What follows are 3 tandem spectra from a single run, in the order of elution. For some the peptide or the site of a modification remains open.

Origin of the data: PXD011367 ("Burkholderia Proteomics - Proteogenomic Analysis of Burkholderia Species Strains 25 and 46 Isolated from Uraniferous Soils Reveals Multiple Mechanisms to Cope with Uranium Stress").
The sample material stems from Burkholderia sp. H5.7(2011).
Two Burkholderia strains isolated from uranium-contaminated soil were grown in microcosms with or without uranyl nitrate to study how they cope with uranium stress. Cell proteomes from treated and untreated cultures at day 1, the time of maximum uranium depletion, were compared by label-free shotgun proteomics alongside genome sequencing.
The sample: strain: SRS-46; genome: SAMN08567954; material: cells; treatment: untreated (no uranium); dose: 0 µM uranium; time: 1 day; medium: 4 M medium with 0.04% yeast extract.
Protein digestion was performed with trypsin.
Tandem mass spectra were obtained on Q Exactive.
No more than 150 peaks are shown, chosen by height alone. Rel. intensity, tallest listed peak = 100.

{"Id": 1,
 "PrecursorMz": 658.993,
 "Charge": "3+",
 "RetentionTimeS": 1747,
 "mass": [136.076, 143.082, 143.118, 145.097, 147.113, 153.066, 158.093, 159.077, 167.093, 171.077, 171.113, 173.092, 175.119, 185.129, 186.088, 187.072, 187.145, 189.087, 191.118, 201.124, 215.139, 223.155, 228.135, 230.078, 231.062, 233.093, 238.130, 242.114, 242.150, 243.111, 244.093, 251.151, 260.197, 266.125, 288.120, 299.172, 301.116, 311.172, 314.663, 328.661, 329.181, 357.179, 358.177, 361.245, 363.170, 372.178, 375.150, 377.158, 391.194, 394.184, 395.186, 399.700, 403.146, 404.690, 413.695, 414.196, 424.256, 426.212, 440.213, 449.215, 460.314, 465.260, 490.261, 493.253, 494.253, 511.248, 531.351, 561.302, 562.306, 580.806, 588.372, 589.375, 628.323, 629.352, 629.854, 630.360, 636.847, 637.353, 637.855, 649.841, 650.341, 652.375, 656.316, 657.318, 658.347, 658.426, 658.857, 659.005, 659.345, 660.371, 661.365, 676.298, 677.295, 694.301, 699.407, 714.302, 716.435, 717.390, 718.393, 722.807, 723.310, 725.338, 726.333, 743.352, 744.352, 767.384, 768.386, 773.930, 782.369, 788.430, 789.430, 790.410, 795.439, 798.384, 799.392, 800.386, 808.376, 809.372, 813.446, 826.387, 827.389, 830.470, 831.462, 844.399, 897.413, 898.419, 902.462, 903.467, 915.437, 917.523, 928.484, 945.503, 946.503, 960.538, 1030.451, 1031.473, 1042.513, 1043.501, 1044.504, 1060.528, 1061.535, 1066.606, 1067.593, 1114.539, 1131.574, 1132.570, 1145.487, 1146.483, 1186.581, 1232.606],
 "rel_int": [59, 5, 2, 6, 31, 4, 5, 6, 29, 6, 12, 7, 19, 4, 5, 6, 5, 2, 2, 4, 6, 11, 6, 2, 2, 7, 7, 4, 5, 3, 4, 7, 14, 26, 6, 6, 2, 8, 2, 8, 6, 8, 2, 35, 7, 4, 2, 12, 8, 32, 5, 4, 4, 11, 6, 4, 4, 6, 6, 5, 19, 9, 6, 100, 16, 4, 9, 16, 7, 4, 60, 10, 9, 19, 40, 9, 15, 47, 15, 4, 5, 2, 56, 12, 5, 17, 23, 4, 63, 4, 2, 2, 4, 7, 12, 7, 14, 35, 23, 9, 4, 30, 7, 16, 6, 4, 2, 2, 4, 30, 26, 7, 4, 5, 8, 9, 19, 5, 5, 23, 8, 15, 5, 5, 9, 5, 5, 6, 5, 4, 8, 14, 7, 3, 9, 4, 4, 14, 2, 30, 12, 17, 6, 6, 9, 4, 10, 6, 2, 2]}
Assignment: H[+57.0215]AQVYSTADDNQGAVTIK
Est. probability: 0.65
Alternatives: [+57.0215]-HAQVYSTADDNQGAVTIK (0.05)
Ion assignments for the leading candidate:
| m/z | ion |
|---|---|
| 147.113 | y1 |
| 260.197 | y2 |
| 361.245 | y3 |
| 460.314 | y4 |
| 531.351 | y5 |
| 588.372 | y6 |
| 716.435 | y7 |
| 830.470 | y8 |
| 945.503 | y9 |
| 1060.528 | y10 |
| 1131.574 | y11 |
| 1232.606 | y12 |
| 266.125 | b2 |
| 394.184 | b3 |
| 493.253 | b4 |
| 656.316 | b5 |
| 328.661 | b5^2+ |
| 743.352 | b6 |
| 372.178 | b6^2+ |
| 844.399 | b7 |
| 915.437 | b8 |
| 1030.451 | b9 |
| 1145.487 | b10 |
| 694.301 | b12^2+ |
| 722.807 | b13^2+ |
| 699.407 | y7-17 |
| 813.446 | y8-17 |
| 928.484 | y9-17 |
| 1042.513 | y10-18 |
| 1043.501 | y10-17 |
| 1114.539 | y11-17 |
| 377.158 | b3-17 |
| 725.338 | b6-18 |
| 363.170 | b6-18^2+ |
| 826.387 | b7-18 |
| 413.695 | b7-18^2+ |
| 449.215 | b8-18^2+ |
| 714.302 | b13-17^2+ |
| 167.093 | a1 |
| 238.130 | a2 |
| 465.260 | a4 |
| 628.323 | a5 |
| 143.118 | internal-AV-28 |
| 145.097 | internal-TA-28 |
| 158.093 | internal-QG-28 |
| 159.077 | internal-AD-28 |
| 171.077 | internal-ST-18 |
| 171.113 | internal-AV |
| 173.092 | internal-TA |
| 186.088 | internal-QG |
| 187.072 | internal-AD |
| 187.145 | internal-TI-28 |
| 189.087 | internal-ST |
| 201.124 | internal-VT |
| 215.139 | internal-TI |
| 228.135 | internal-QV |
| 230.078 | internal-DN |
| 231.062 | internal-DD |
| 243.111 | internal-NQ |
| 288.120 | internal-TAD |
| 299.172 | internal-AQV |
| 329.181 | internal-GAVT |
| 375.150 | internal-STAD |
| 403.146 | internal-TADD |
| 136.076 | Y immonium |
| 395.186 | b3 iso1 |
| 414.196 | b7-18^2+ iso1 |
| 494.253 | b4 iso1 |
| 589.375 | y6 iso1 |
| 657.318 | b5 iso1 |
| 723.310 | b13^2+ iso1 |
| 744.352 | b6 iso1 |
| 827.389 | b7-18 iso1 |
| 946.503 | y9 iso1 |
| 1044.504 | y10-17 iso1 |
| 1061.535 | y10 iso1 |
| 1132.570 | y11 iso1 |
| 1146.483 | b10 iso1 |

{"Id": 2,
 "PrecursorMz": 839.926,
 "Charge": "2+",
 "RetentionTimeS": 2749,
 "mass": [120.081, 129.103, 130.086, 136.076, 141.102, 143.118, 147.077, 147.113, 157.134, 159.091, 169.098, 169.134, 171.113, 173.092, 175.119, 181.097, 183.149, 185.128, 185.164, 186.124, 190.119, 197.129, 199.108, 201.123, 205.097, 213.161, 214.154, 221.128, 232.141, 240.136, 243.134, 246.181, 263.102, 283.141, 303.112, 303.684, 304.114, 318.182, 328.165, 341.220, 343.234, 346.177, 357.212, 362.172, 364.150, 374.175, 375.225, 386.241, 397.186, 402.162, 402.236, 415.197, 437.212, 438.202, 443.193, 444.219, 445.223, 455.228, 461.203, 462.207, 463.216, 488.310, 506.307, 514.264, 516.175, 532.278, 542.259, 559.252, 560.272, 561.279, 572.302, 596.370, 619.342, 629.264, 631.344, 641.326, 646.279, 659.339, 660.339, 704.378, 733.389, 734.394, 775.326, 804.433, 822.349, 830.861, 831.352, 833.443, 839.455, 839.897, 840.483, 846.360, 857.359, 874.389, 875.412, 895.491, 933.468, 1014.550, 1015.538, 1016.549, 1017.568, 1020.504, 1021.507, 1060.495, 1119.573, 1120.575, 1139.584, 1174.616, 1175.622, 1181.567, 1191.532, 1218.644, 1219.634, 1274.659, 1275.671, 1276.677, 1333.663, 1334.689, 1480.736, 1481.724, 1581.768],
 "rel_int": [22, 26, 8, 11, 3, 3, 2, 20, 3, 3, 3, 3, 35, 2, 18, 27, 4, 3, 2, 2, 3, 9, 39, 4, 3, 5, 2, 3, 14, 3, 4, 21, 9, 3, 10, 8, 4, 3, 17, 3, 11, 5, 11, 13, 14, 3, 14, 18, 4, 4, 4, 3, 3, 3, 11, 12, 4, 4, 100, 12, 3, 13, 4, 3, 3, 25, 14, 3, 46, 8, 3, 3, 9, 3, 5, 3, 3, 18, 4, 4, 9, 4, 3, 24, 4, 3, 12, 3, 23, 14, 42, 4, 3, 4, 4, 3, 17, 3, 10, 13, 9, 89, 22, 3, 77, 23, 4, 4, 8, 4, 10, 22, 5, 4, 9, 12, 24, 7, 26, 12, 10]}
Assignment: unidentified

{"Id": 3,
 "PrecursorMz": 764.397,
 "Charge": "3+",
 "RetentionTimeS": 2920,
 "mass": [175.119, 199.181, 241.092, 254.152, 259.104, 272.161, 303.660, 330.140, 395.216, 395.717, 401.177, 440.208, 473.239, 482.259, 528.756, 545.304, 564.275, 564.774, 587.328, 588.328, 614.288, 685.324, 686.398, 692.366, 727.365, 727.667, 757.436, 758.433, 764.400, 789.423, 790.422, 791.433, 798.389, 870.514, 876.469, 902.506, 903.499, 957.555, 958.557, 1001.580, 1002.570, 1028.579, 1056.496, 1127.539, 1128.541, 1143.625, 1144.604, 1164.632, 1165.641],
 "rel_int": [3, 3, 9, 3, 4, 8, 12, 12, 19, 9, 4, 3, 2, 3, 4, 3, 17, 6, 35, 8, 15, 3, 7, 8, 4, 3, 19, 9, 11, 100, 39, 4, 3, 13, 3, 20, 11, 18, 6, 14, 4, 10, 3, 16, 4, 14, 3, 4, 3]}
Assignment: [+43.0058]-TNAANVAKDQAYVIPFEQLR
Est. probability: 0.90
Ion assignments:
| m/z | ion |
|---|---|
| 175.119 | y1 |
| 545.304 | y4 |
| 692.366 | y5 |
| 789.423 | y6 |
| 395.216 | y6^2+ |
| 902.506 | y7 |
| 1001.580 | y8 |
| 1164.632 | y9 |
| 259.104 | b2 |
| 330.140 | b3 |
| 401.177 | b4 |
| 614.288 | b6 |
| 685.324 | b7 |
| 1056.496 | b10 |
| 528.756 | b10^2+ |
| 1127.539 | b11 |
| 564.275 | b11^2+ |
| 241.092 | b2-18 |
| 764.400 | prec^3+ |
| 395.717 | y6^2+ iso1 |
| 564.774 | b11^2+ iso1 |
| 790.422 | y6 iso1 |
| 791.433 | y6 iso2 |
| 1128.541 | b11 iso1 |
| 1165.641 | y9 iso1 |